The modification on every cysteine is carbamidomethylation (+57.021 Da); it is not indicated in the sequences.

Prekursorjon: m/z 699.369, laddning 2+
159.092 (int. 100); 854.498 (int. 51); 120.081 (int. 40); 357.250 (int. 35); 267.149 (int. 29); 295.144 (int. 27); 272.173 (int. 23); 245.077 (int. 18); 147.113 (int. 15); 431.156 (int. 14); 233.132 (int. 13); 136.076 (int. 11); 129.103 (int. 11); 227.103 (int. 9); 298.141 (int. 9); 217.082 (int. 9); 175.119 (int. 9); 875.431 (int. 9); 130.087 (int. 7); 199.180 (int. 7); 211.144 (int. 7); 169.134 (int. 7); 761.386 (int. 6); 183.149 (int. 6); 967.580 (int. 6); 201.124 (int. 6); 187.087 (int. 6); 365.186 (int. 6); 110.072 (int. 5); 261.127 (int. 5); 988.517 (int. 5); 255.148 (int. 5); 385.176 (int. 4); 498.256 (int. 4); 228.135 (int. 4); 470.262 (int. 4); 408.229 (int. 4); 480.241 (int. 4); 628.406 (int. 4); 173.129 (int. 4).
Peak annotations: 147.113 is y1 +K, 357.250 is y3 +PI, 628.406 is y6 +ASL, 854.498 is y8 +PE, 967.580 is y9 +L, 245.077 is b2 +DE, 431.156 is b3 +W, 129.103 is y1-18, 130.087 is y1-17, 217.082 is a2, 173.129 is internal SL-28, 183.149 is internal LP-28, 201.124 is internal SL, 211.144 is internal LP, 227.103 is internal PE, 298.141 is internal PEA, 498.256 is internal PEASL, 159.092 is immonium W
Peptide candidates:
1. DEWLPEASLPIK	0.99
Mods: none | Chemical formula: C65H100N14O20 | Calculated monoisotopic mass: 1396.7238 Da | Bond coverage: 6 of 11 | Order taken from the database: D1-E2, P5-E6, A7-L9, P10-I11

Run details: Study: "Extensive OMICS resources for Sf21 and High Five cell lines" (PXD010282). The study's record names Spodoptera frugiperda and Trichoplusia ni. Proteins were digested with trypsin. The peak lists were processed by MaxQuant, which moves fragments of known charge to their 1+ m/z.